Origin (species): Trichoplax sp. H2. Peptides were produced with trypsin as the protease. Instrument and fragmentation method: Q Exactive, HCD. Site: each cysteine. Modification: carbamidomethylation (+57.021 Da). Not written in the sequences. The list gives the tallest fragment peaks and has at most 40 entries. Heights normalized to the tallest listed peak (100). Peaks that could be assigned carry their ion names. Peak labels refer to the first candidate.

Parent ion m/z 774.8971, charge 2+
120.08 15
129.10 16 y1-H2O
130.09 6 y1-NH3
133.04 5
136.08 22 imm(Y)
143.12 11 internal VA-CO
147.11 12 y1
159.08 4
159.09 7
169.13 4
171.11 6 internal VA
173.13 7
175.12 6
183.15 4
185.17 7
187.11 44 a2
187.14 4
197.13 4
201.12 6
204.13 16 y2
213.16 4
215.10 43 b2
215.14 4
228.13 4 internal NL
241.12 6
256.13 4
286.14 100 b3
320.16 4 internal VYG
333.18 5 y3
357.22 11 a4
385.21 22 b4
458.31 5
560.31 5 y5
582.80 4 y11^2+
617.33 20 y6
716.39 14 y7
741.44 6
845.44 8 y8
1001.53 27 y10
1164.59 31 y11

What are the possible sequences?
1) DVAVYGVEVGNLEGK - secure, 99%

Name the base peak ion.
Assignment for m/z 286.14: b3, i.e. the first 3 residues (DVA), charge 1+.

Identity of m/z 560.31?
The peak at m/z 560.31 is the ion y5, which here means the last 5 residues (NLEGK), charge 1+.

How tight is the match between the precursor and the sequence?
The calculated m/z equals 774.8988; accordingly, the error equals -2.3 ppm.